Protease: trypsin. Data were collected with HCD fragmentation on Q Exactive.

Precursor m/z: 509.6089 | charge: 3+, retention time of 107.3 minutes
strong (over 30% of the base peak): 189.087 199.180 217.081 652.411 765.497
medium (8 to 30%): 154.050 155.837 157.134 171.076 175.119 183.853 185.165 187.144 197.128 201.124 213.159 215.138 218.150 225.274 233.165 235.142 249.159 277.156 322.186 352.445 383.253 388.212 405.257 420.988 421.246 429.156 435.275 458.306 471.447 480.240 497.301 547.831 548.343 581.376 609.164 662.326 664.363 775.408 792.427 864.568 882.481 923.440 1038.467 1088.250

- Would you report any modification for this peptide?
  Negative.

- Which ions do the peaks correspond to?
  218.150,y2 +AK
581.376,y5 +HLI
652.411,y6 +A
765.497,y7 +I
383.253,y7++
864.568,y8 +V
497.301,y9++ +E
547.831,y10++ +T
217.081,b2 +SE
201.124,y2-NH3
189.087,a2
322.186,internal-IAH
435.275,internal-IAHL

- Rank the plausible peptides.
  SETDTEVIAHLIAK (0.99)